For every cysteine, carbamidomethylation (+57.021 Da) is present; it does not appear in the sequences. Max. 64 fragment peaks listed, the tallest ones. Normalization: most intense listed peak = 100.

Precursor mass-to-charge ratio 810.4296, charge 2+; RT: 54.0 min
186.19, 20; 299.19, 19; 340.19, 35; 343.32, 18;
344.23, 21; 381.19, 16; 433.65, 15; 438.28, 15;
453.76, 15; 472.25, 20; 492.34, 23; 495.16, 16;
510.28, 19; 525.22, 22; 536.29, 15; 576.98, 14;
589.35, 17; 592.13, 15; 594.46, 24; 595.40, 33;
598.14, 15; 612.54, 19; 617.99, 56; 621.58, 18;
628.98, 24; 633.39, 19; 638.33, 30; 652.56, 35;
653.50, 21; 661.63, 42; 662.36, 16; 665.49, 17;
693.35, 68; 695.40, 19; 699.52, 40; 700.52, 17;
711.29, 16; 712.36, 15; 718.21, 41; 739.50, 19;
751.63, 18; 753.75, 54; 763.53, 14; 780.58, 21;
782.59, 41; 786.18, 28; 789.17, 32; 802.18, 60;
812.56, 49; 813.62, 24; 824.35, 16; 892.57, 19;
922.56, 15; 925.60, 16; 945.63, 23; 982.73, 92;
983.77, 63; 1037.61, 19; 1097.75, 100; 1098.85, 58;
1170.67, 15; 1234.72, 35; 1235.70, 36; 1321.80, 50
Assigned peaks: 343.32 is y3 | 472.25 is y4 | 699.52 is y6 | 812.56 is y7 | 925.60 is y8 | 982.73 is y9 | 1097.75 is y10 | 1234.72 is y11 | 617.99 is y11++ | 1321.80 is y12 | 661.63 is y12++ | 718.21 is y13++ | 753.75 is y14++ | 186.19 is b2 | 299.19 is b3 | 638.33 is b6 | 695.40 is b7 | 700.52 is y6 isotope | 813.62 is y7 isotope | 983.77 is y9 isotope | 1098.85 is y10 isotope
Assignment: (+43.01)-AALSHDGILNLEAPR
Conf.: 75%
Next best: nothing close
Precursor neutral mass: 1618.845 Da

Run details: Organism(s): Homo sapiens. Muscle homogenised in Triton buffer, soluble fraction FASP trypsin digested, spiked with yeast ADH1; nanoLC C18 90 min gradient, data-dependent HCD MS/MS on Orbitrap Fusion. The sample: material: vastus lateralis muscle; clinical group: healthy, physically active; treatment: daily deuterium oxide (D2O) intake; time: day 8 of D2O intake. Proteolytic enzyme: trypsin. The fragmentation method was HCD, and the measurements were made on Q Exactive HF. Fragment m/z values are accurate only to about 0.5.